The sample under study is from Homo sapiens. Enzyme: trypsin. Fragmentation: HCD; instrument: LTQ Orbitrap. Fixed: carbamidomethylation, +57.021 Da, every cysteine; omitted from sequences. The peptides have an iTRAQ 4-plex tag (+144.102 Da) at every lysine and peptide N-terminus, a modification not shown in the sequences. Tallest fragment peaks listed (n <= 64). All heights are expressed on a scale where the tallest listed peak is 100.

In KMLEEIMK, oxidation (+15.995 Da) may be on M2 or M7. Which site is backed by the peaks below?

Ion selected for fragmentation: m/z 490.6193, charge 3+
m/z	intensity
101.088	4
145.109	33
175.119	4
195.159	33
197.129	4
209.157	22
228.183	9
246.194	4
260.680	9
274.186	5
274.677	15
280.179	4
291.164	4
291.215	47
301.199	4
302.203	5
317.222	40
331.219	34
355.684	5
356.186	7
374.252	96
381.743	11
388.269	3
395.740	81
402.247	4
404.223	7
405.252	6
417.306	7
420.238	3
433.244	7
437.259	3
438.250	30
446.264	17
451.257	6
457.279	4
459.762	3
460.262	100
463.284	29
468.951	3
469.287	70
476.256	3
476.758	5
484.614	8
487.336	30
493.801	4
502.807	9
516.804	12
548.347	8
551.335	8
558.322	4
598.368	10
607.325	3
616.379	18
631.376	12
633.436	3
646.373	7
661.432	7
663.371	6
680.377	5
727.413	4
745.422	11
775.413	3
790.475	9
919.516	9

Modified at M7: KMLEEIM(ox)K. The evidence from b3(2+) at 331.219, b4(2+) at 395.740 and b5(2+) at 460.262 fits M7 and not M2.

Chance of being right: 99%
Peak annotations:
460.26  b5(2+)
374.25  y2-CH4SO
395.74  b4(2+)
469.29  precursor-CH4SO(3+)
291.22  y1
331.22  b3(2+)
145.11  whole tag
438.25  y2
487.34  y3-CH4SO
209.16  b1(2+)
616.38  y4-CH4SO
274.68  b2(2+)
516.80  b6(2+)
745.42  y5-CH4SO
919.52  b5
790.48  b4
484.61  precursor-H2O(3+)
551.34  y3
548.35  b2
661.43  b3
417.31  b1
451.26  b5-H2O(2+)
680.38  y4
274.19  y1-NH3
633.44  a3
420.24  y2-H2O